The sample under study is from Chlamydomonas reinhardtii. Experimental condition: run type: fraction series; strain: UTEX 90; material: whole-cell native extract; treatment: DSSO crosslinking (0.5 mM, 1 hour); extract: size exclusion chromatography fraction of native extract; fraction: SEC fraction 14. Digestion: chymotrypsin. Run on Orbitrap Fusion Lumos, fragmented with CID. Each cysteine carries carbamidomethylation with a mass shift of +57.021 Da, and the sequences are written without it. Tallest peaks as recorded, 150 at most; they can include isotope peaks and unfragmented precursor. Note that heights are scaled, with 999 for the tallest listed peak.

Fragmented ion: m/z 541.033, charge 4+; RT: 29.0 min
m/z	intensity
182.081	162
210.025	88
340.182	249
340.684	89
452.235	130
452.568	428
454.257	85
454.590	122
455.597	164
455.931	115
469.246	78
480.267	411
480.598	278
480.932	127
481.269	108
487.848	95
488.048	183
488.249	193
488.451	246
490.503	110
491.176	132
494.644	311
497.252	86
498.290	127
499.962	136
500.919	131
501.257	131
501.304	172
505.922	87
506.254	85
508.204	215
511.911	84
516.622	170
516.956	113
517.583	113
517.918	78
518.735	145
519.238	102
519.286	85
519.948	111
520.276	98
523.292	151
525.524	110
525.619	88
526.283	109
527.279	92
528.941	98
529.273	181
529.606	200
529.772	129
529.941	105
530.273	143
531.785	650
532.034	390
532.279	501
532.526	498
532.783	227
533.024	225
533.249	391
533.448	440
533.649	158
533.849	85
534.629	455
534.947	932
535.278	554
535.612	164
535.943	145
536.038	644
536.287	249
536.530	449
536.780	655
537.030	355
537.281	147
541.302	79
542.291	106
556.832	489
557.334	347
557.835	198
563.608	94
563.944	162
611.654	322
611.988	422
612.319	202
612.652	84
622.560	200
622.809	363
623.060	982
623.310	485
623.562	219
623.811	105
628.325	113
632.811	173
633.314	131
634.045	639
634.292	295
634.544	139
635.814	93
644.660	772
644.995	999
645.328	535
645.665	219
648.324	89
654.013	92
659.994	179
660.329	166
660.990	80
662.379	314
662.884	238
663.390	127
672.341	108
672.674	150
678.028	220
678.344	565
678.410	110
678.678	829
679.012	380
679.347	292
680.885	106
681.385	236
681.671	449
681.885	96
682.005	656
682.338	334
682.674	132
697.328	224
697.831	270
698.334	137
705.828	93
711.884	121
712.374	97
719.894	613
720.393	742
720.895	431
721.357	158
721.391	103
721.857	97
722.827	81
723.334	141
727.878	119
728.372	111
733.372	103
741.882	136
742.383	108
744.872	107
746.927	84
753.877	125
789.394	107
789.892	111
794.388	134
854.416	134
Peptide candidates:
1. KTPKEAIEGHYIDKKCPF, 90%
Theoretical neutral mass: 2160.1038 Da
Explained intensity: 24%
Source protein: Small ribosomal subunit protein uS17 N-terminal domain-containing protein (CHLRE_12g514500v5, A8JHC3)
Position in protein: 43-60
Organism: Chlamydomonas reinhardtii
Precursor neutral mass: 2160.103 Da
Order taken from the database: P3-E5, G9-I12, K14-F18
Peak annotations: 340.182 (y5^2+), 340.684 (y5^2+ isotope), 536.530 (precursor-H2O^4+), 536.780 (precursor-NH3^4+), 537.030 (precursor-NH3^4+ isotope), 537.281 (precursor-NH3^4+ 2nd isotope), 632.811 (y10^2+), 633.314 (y10^2+ isotope), 644.660 (y16^3+), 644.995 (y16^3+ isotope), 645.328 (y16^3+ 2nd isotope), 645.665 (y16^3+ 3rd isotope), 678.344 (y17^3+), 678.678 (y17^3+ isotope), 679.012 (y17^3+ 2nd isotope), 679.347 (y17^3+ 3rd isotope), 697.328 (y11^2+), 697.831 (y11^2+ isotope), 698.334 (y11^2+ 2nd isotope), 733.372 (b13-NH3^2+), 741.882 (b13^2+), 742.383 (b13^2+ isotope), 744.872 (y12-H2O^2+), 753.877 (y12^2+), 789.394 (y13^2+), 789.892 (y13^2+ isotope), 794.388 (y6)